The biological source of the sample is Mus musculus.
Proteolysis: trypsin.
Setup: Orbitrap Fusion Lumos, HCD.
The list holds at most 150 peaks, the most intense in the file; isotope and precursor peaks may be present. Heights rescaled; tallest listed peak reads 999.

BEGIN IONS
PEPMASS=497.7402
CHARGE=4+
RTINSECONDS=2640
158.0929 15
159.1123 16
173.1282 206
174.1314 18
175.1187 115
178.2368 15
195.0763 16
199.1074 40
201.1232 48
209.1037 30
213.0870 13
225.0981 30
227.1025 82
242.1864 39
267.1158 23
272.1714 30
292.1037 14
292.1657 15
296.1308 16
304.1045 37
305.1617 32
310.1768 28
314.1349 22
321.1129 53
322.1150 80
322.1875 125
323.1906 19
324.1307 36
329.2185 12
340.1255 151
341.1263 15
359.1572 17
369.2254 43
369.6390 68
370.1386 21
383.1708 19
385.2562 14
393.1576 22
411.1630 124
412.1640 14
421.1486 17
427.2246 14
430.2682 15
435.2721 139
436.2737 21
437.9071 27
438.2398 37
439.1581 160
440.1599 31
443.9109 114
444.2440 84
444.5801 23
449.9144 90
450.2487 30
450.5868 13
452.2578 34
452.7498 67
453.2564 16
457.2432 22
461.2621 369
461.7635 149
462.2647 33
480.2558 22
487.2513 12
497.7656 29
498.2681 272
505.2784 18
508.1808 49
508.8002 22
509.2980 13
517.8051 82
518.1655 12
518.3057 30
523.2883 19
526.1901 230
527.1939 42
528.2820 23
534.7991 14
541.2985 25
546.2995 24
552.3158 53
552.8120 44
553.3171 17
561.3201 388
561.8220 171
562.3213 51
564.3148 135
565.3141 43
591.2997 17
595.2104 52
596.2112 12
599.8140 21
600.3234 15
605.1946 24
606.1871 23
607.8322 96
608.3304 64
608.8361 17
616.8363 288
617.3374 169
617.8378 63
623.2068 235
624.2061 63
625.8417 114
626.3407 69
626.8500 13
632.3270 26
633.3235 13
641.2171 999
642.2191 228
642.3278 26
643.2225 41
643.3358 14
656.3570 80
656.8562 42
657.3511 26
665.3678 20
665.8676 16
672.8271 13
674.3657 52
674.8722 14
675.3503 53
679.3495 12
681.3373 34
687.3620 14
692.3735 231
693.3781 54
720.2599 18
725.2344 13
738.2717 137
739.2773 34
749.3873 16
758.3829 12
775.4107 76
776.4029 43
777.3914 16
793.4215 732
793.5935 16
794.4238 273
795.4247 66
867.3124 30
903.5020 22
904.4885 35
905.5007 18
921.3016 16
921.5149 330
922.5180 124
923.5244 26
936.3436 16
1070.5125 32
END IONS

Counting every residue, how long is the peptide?
Length: 17 residues.

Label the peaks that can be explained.
y1-NH3 = 158.0929 | internal-SI-CO = 173.1282 | internal-SI-CO iso1 = 174.1314 | y1 = 175.1187 | internal-PE-CO = 199.1074 | internal-SI = 201.1232 | internal-HA = 209.1037 | internal-DP = 213.0870 | internal-SH = 225.0981 | internal-PE = 227.1025 | internal-IK = 242.1864 | y2-NH3 = 305.1617 | internal-PES = 314.1349 | b6(2+) = 321.1129 | b3-H2O = 322.1150 | y2 = 322.1875 | y2 iso1 = 323.1906 | internal-HAD = 324.1307 | internal-SIK = 329.2185 | b3 = 340.1255 | b3 iso1 = 341.1263 | internal-TQE = 359.1572 | b7(2+) = 369.6390 | b7(2+) iso1 = 370.1386 | a4 = 383.1708 | b4 = 411.1630 | b4 iso1 = 412.1640 | internal-SIKT = 430.2682 | y3 = 435.2721 | y3 iso1 = 436.2737 | internal-HADD = 439.1581 | internal-HADD iso1 = 440.1599 | y11(3+) = 449.9144 | y11(3+) iso1 = 450.2487 | y11(3+) iso2 = 450.5868 | y7-H2O(2+) = 452.2578 | y7-NH3(2+) = 452.7498 | y7(2+) = 461.2621 | y7(2+) iso1 = 461.7635 | y7(2+) iso2 = 462.2647 | internal-KTQE = 487.2513 | b5-H2O = 508.1808 | y8-H2O(2+) = 508.8002 | y8-H2O(2+) iso1 = 509.2980 | y8(2+) = 517.8051 | y8(2+) iso1 = 518.3057 | b5 = 526.1901 | b5 iso1 = 527.1939 | y4-H2O = 546.2995 | y9-H2O(2+) = 552.3158 | y9(2+) = 561.3201 | y9(2+) iso1 = 561.8220 | y9(2+) iso2 = 562.3213 | y4 = 564.3148 | y4 iso1 = 565.3141 | y10-H2O(2+) = 616.8363 | y10-H2O(2+) iso1 = 617.3374 | y10-H2O(2+) iso2 = 617.8378 | b6-H2O = 623.2068 | b6-H2O iso1 = 624.2061 | y10(2+) = 625.8417 | y10(2+) iso1 = 626.3407 | b6 = 641.2171 | b6 iso1 = 642.2191 | b6 iso2 = 643.2225 | y11-H2O(2+) = 665.3678 | y11-H2O(2+) iso1 = 665.8676 | y11(2+) = 674.3657 | y11(2+) iso1 = 674.8722 | y5-NH3 = 675.3503 | y5 = 692.3735 | y5 iso1 = 693.3781 | b7-H2O = 720.2599 | b7 = 738.2717 | b7 iso1 = 739.2773 | y6-H2O = 775.4107 | y6 = 793.4215 | y6 iso1 = 794.4238 | y6 iso2 = 795.4247 | b8 = 867.3124 | y7-H2O = 903.5020 | y7-NH3 = 904.4885 | y7 = 921.5149 | y7 iso1 = 922.5180 | y7 iso2 = 923.5244

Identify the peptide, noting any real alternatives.
DSHADDPESIKTQELFR (almost certain)
Probably mixed in: MYKEEGLNAFYK/3 at m/z 498.24, with y2 = 310.1768 | y3 = 457.2432 | y4 = 528.2820 | y5 = 642.3278 | y9 = 1070.5125